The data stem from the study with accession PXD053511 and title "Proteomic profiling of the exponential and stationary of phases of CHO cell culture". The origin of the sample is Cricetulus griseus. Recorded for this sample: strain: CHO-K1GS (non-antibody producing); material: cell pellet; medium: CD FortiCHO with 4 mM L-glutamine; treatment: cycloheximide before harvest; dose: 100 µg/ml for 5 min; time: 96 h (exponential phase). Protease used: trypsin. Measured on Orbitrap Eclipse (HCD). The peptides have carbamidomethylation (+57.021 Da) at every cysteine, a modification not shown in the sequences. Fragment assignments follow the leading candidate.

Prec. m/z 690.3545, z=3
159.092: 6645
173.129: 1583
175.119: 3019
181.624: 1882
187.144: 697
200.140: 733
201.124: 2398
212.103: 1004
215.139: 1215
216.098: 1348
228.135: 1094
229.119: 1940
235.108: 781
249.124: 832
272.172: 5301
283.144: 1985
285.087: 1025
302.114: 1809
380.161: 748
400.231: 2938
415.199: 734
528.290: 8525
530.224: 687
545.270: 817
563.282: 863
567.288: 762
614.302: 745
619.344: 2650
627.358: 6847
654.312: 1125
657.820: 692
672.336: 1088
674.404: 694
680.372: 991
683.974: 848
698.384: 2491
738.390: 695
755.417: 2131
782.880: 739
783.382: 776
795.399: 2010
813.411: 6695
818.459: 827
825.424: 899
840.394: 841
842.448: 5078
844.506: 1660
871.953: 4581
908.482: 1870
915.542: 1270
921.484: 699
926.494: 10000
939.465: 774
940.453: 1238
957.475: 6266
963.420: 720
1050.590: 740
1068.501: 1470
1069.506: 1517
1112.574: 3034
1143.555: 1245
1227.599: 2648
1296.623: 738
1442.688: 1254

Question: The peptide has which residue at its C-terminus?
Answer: The residue is arginine (R).

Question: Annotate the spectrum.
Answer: 159.092 is imm W, 175.119 is y1, 200.140 is QV-28 internal, 201.124 is ID-28 internal, 216.098 is SQ internal, 228.135 is QV internal, 229.119 is ID internal, 272.172 is y2, 302.114 is WD internal, 400.231 is y3, 415.199 is DLW internal, 528.290 is y4, 530.224 is DLWD internal, 563.282 is y9-18^2, 567.288 is b5-18, 614.302 is b10^2, 627.358 is y5, 657.820 is b11^2, 680.372 is b6-18, 698.384 is b6, 738.390 is y6-17, 755.417 is y6, 795.399 is b7-18, 813.411 is b7, 825.424 is y7-17, 842.448 is y7, 908.482 is b8-18, 926.494 is b8, 939.465 is y8-18, 940.453 is y8-17, 957.475 is y8, 1112.574 is b9, 1143.555 is y9, 1227.599 is b10, 1296.623 is b11-18, 1442.688 is b12

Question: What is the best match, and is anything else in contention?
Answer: EADRLIDLWDSQVQQPR
ID confidence: 0.99
Lower-ranked matches: none in contention

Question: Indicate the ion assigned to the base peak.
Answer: m/z 926.494 is b8: the first 8 residues (EADRLIDL), charge 1+.